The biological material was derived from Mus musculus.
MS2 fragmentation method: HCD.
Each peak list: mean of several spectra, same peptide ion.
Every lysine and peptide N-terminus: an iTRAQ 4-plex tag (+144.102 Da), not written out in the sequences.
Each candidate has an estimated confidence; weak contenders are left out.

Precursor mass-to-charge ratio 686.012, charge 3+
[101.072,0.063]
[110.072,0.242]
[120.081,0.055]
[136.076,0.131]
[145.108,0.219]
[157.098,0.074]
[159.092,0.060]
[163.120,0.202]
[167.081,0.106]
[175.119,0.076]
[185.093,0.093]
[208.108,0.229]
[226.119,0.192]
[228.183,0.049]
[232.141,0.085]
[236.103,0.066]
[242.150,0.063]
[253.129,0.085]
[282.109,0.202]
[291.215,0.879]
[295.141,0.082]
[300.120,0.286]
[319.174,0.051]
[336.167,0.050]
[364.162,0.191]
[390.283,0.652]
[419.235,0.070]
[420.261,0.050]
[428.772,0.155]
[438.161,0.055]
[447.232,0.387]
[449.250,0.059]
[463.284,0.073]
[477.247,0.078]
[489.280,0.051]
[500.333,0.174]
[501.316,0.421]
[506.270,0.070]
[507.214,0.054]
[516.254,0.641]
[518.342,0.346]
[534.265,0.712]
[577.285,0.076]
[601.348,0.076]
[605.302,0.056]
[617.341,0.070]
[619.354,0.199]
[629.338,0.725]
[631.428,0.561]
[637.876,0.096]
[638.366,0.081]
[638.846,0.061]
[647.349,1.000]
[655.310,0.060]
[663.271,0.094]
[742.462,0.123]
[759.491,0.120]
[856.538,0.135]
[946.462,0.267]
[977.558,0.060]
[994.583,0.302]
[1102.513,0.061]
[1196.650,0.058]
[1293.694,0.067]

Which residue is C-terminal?
Lysine [K].

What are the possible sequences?
SSQSLPSDSS[+79.9663]PQLQVK
Confidence: 0.85
Alternative assignments: SSQSLPSDS[+79.9663]SPQLQVK (prob. 0.10)

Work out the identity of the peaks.
* 101.072 = immonium Q
* 145.108 = tag ion
* 157.098 = internal-PS-28
* 167.081 = internal-PS-18
* 185.093 = internal-PS
* 226.119 = internal-PQ
* 232.141 = b1
* 242.150 = internal-QL
* 282.109 = internal-PSD-18
* 291.215 = y1
* 300.120 = internal-PSD
* 319.174 = b2
* 390.283 = y2
* 419.235 = a3
* 420.261 = y6-17(2+)
* 428.772 = y6(2+)
* 447.232 = b3
* 463.284 = y7-98(2+)
* 500.333 = y3-18
* 501.316 = y3-17
* 506.270 = a4
* 516.254 = b4-18
* 518.342 = y3
* 534.265 = b4
* 619.354 = a5
* 629.338 = b5-18
* 631.428 = y4
* 647.349 = b5
* 742.462 = y5-17
* 759.491 = y5
* 856.538 = y6
* 946.462 = b8
* 1102.513 = b10-98